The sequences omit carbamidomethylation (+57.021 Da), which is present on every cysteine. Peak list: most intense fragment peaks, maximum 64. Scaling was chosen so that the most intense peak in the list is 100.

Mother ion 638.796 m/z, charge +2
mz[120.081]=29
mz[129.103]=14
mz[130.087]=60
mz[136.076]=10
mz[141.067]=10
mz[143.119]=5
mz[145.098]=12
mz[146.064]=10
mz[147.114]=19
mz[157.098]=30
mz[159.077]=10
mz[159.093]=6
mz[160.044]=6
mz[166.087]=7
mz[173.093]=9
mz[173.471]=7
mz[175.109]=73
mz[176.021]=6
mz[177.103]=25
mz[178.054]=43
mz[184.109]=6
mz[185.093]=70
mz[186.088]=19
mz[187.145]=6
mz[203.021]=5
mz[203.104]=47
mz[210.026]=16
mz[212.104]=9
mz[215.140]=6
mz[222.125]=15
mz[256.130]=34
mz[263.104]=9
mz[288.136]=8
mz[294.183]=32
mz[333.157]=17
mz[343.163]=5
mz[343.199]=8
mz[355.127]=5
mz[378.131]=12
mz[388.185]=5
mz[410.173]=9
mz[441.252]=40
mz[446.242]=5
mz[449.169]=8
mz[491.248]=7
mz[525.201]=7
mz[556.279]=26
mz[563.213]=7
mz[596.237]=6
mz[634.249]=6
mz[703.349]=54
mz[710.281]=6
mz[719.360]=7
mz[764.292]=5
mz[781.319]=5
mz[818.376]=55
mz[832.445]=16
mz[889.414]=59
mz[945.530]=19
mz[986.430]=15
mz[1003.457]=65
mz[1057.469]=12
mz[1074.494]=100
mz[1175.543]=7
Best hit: TTANADFDFFK - near certain, 99%
PTMs: none
Formula: C59H81N13O19
Calculated monoisotopic mass: 1275.5772 Da
Intensity explained: 71%
Cleavages seen: 10 of 10
From protein: Ammonium transport protein amtB (amtB/amt1, Q1PV65)
Residues: 205-215
Species: Kuenenia stuttgartiensis
Stretches of unproven order: none
Matched peaks: 1074.494 = y9 | 175.109 = a2 | 185.093 = b2-18 | 1003.457 = y8 | 130.087 = y1-17 | 889.414 = y7 | 818.376 = y6 | 703.349 = y5 | 203.104 = b2 | 441.252 = y3 | 256.130 = b3-18 | 294.183 = y2 | 120.081 = imm. F | 556.279 = y4 | 147.114 = y1 | 186.088 = internal AN | 986.430 = y8-17 | 129.103 = y1-18 | 378.131 = internal DFD | 145.098 = internal TA-28 | 1057.469 = y9-17 | 263.104 = internal DF | 173.093 = internal TA | 410.173 = internal FDF | 449.169 = internal ADFD | 1175.543 = y10 | 525.201 = internal DFDF | 388.185 = b4

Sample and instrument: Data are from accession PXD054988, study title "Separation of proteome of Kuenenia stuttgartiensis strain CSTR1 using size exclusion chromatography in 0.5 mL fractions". Sample organism: Candidatus Kuenenia stuttgartensis. Sample conditions: run type: fraction series; strain: CSTR1; material: cell extract; extract: size exclusion fraction F3 (0.5 mL); fraction: F3. Digestion enzyme: trypsin. For these measurements the instrument was Orbitrap Fusion and fragmentation was done by HCD.